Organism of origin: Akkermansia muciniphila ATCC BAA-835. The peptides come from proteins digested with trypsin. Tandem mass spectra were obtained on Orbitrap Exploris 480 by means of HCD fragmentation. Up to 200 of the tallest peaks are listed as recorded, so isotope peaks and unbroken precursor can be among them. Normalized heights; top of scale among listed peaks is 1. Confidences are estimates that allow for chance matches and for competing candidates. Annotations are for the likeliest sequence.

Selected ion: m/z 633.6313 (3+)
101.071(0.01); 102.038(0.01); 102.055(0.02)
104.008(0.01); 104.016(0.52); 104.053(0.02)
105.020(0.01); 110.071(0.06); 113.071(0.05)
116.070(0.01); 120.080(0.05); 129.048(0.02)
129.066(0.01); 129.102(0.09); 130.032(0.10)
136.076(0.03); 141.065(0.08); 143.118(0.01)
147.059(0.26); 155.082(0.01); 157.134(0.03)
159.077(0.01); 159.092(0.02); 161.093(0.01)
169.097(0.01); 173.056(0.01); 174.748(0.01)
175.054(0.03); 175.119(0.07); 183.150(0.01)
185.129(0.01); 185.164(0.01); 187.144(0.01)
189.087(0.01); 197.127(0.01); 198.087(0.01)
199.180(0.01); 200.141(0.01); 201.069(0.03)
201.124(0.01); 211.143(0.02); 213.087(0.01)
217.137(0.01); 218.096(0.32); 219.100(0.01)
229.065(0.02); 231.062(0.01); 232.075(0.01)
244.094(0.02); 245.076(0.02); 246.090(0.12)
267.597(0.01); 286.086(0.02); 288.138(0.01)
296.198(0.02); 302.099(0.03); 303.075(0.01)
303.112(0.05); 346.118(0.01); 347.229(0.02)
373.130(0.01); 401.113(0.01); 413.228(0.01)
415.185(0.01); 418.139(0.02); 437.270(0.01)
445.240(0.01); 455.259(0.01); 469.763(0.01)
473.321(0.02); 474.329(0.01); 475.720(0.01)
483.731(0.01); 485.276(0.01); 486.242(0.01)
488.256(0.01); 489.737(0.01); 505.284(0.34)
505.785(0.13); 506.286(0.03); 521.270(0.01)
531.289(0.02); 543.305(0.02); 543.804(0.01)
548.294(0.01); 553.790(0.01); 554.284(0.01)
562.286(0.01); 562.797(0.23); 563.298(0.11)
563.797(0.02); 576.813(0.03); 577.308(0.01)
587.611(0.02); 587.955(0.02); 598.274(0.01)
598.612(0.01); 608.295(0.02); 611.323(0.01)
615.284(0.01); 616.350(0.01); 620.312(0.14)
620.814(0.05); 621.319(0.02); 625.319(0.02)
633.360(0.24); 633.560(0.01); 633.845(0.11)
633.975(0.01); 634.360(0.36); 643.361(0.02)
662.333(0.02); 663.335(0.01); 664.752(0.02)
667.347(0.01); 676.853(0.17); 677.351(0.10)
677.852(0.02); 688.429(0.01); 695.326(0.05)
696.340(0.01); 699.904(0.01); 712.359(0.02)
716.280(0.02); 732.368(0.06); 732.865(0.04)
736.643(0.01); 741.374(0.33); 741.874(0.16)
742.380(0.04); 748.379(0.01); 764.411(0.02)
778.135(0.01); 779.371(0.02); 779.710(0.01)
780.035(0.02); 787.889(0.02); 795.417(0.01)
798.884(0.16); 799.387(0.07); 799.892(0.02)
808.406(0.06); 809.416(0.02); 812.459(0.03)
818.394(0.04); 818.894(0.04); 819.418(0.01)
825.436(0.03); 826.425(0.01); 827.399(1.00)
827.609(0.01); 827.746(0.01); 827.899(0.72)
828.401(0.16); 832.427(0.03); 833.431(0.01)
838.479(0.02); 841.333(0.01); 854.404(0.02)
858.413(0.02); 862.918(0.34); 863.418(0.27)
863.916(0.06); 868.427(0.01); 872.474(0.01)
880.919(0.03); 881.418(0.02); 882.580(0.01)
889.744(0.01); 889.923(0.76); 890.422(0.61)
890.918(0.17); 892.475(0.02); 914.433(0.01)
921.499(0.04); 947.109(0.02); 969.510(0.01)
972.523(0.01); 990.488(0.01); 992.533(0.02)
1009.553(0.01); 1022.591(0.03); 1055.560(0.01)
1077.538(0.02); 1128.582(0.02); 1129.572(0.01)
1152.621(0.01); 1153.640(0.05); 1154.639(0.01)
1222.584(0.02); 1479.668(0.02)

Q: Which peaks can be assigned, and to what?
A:
| m/z | ion |
|---|---|
| 175.12 | y1 +R |
| 625.32 | y4 +YMR |
| 712.36 | y5 +S |
| 825.44 | y6 +I |
| 469.76 | y7++ +I |
| 1009.55 | y8 +A |
| 505.28 | y8++ |
| 562.80 | y9++ +D |
| 620.31 | y10++ +D |
| 676.85 | y11++ +L |
| 741.37 | y12++ +E |
| 798.88 | y13++ +D |
| 827.40 | y14++ +G |
| 862.92 | y15++ +A |
| 246.09 | b2 +C[Propionamide]A |
| 303.11 | b3 +G |
| 418.14 | b4 +D |
| 608.30 | y4-NH3 |
| 695.33 | y5-NH3 |
| 808.41 | y6-NH3 |
| 921.50 | y7-NH3 |
| 992.53 | y8-NH3 |
| 553.79 | y9-H2O++ |
| 554.28 | y9-NH3++ |
| 1222.58 | y10-NH3 |
| 732.37 | y12-H2O++ |
| 818.39 | y14-H2O++ |
| 854.40 | y15-NH3++ |
| 147.06 | a1 |
| 218.10 | a2 |
| 101.07 | int(AG-CO) |
| 129.07 | int(AG) |
| 157.13 | int(AI-CO) |
| 173.06 | int(GD) |
| 185.13 | int(AI) |
| 201.12 | int(IS) |
| 231.06 | int(DD) |
| 244.09 | int(AGD) |
| 245.08 | int(DE) |
| 302.10 | int(GDE) |
| 415.19 | int(GDEL) |
| 102.06 | E immonium |
| 104.05 | M immonium |
| 136.08 | Y immonium |
| 219.10 | a2 iso1 |
| 505.79 | y8++ iso1 |
| 506.29 | y8++ iso2 |
| 563.30 | y9++ iso1 |
| 563.80 | y9++ iso2 |
| 620.81 | y10++ iso1 |
| 621.32 | y10++ iso2 |
| 677.35 | y11++ iso1 |
| 677.85 | y11++ iso2 |
| 732.87 | y12-H2O++ iso1 |
| 741.87 | y12++ iso1 |
| 742.38 | y12++ iso2 |
| 799.39 | y13++ iso1 |
| 799.89 | y13++ iso2 |
| 809.42 | y6-NH3 iso1 |
| 818.89 | y14-H2O++ iso1 |
| 827.90 | y14++ iso1 |
| 828.40 | y14++ iso2 |
| 863.42 | y15++ iso1 |
| 863.92 | y15++ iso2 |

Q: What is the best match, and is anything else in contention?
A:
1) C[Propionamide]AGDELDDAIISYMRR (probable, 90%)

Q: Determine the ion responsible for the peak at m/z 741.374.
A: m/z 741.374 is identified as y12++, representing the last 12 residues (ELDDAIISYMRR), charge 2+.

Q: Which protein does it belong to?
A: Cell shape-determining protein MreB (mreB, B2UP08), residues 185 to 200.

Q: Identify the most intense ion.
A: m/z 827.399 = y14++; the last 14 residues (GDELDDAIISYMRR), charge 2+.